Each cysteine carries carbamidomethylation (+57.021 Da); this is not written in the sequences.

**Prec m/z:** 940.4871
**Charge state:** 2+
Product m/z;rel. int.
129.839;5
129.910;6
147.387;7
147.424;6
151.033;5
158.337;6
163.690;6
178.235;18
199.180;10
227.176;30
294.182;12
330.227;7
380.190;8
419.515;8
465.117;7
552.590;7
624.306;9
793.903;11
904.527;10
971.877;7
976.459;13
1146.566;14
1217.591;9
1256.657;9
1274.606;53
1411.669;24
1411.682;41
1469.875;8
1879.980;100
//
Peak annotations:
| m/z | ion |
|---|---|
| 294.182 | y2 |
| 624.306 | y5 |
| 976.459 | y8 |
| 1146.566 | y10 |
| 1217.591 | y11 |
| 1274.606 | y12 |
| 1411.669 | y13 |
| 227.176 | b2 |
| 904.527 | b9 |
| 1256.657 | b12 |
| 793.903 | b15++ |
| 199.180 | a2 |
| 1879.980 | parent |
Suggested sequence: ILLEHGAGINTHSNEFK (confidence 99%)
Modified residues: none | Monoisotopic mass: 1878.9588 Da | Precursor error: +0.4 ppm | Matched intensity: 67% | Cleavages seen: 8 of 16 | Observed mass: 1878.960 Da

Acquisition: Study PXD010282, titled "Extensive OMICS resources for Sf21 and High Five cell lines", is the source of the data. The study's record names Spodoptera frugiperda and Trichoplusia ni. Experimental condition: strain: High Five; material: cells; extract: tryptic peptides, high pH reversed-phase prefractionated; method: MaxQuant Andromeda peak list, HCD FTMS. Proteins were proteolysed with trypsin. The software merged each recognised isotope cluster into one peak at charge 1.